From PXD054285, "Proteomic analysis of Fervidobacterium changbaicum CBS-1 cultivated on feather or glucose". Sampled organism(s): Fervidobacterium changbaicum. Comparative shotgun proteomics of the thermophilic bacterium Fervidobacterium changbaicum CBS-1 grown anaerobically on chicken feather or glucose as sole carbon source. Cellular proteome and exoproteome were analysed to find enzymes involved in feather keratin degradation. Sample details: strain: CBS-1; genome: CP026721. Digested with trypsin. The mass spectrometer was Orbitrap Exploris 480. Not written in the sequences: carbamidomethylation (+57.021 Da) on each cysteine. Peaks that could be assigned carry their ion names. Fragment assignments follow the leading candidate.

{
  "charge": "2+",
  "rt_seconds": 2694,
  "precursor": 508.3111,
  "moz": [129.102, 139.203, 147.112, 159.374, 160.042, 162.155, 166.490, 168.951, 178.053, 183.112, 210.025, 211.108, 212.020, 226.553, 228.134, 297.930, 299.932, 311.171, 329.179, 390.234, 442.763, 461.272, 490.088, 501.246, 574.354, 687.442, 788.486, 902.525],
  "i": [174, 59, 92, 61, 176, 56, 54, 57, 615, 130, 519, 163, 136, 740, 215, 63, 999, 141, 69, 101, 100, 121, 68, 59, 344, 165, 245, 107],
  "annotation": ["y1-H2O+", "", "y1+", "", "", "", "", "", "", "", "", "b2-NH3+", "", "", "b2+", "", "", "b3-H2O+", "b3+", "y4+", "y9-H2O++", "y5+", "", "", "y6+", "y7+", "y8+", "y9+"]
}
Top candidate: LNTILASGVK - 0.99
Mods: none
Elemental formula: C45H82N12O14
Calculated monoisotopic mass: 1014.6073 Da
Mass error: +0.3 ppm
Backbone bonds with an ion: 7 of 9
Protein match: Sugar ABC transporter substrate-binding protein (CBS1_03595, A0ABX5QR18)
Position in protein: 71-80
Neutral mass: 1014.608 Da
Order taken from the database: S7-V9